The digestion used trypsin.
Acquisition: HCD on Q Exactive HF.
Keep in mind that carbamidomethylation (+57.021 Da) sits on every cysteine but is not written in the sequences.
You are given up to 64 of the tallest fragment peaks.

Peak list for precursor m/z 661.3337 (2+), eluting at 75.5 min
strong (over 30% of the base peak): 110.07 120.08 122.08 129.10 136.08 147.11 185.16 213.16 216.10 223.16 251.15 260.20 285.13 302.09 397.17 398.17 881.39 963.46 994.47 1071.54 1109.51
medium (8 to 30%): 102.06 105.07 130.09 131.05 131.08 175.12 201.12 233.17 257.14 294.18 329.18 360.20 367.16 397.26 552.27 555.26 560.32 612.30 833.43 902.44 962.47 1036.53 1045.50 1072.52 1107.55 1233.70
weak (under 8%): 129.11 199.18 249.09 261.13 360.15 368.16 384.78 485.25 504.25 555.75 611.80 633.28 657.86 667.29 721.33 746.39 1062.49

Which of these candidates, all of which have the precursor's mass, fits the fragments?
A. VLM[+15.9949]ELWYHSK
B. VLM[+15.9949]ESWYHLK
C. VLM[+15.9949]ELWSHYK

Final answer: B, VLM[+15.9949]ESWYHLK.

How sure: very high, 99%
Fragment matches:
102.06	Imm-E
110.07	Imm-H
129.10	y1-H2O
130.09	y1-NH3
136.08	Imm-Y
147.11	y1
185.16	a2
213.16	b2
260.20	y2
360.20	b3
397.26	y3
555.26	y8²⁺
560.32	y4
611.80	y9²⁺
612.30	y9²⁺+i
833.43	y6
962.47	y7
963.46	y7+i
1045.50	y8-CH4SO
1109.51	y8
Another precursor seems to contribute: SQIIDVDFEEK, 2+, precursor 661.83. Ions: b2 216.10, b3 329.18, y4 552.27, y5 667.29, y7 881.39, y8 994.47